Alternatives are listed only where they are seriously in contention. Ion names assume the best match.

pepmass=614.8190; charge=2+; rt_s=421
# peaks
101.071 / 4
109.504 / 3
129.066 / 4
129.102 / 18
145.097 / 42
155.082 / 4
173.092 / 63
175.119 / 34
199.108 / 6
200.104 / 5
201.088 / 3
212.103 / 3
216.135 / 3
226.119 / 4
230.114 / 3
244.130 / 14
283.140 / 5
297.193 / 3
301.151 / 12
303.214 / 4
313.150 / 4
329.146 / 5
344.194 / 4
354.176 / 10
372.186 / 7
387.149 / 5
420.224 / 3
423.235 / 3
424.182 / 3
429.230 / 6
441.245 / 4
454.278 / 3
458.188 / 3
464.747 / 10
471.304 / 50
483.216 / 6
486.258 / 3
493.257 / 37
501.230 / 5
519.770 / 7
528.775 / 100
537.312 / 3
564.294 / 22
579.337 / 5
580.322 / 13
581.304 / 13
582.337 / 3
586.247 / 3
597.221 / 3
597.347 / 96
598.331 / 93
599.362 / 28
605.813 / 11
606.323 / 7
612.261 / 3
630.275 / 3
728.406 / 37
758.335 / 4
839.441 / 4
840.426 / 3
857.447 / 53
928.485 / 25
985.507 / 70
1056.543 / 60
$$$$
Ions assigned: 175.119 (y1); 303.214 (y2); 471.304 (y4); 599.362 (y5); 728.406 (y6); 857.447 (y7); 429.230 (y7^2); 928.485 (y8); 464.747 (y8^2); 985.507 (y9); 493.257 (y9^2); 1056.543 (y10); 528.775 (y10^2); 564.294 (y11^2); 173.092 (b2); 244.130 (b3); 301.151 (b4); 372.186 (b5); 501.230 (b6); 630.275 (b7); 758.335 (b8); 454.278 (y4-NH3); 582.337 (y5-NH3); 839.441 (y7-H2O); 840.426 (y7-NH3); 420.224 (y7-H2O^2); 519.770 (y10-H2O^2); 155.082 (b2-H2O); 226.119 (b3-H2O); 283.140 (b4-H2O); 354.176 (b5-H2O); 483.216 (b6-H2O); 612.261 (b7-H2O); 145.097 (a2); 216.135 (a3); 344.194 (a5); 605.813 (parent-H2O^2); 129.066 (internal AG); 200.104 (internal AAG); 201.088 (internal AE); 297.193 (internal PAK); 329.146 (internal AGAE); 387.149 (internal EEQ); 458.188 (internal AEEQ); 101.071 (Q immonium)
Call: TAAGAEEQPAKR (99%)
Calculated monoisotopic mass: 1227.6208 Da | Explained intensity: 74% | Precursor neutral mass: 1227.623 Da | Residues the ladder does not order: P9-A10

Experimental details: Sample organism: Akkermansia muciniphila ATCC BAA-835. Recorded for this sample: strain: MucT (ATCC BAA-835); material: cells; medium: basal medium; treatment: vehicle control; time: 21 h. Protease for the digest: trypsin. Which instrument and fragmentation? Orbitrap Exploris 480 and HCD.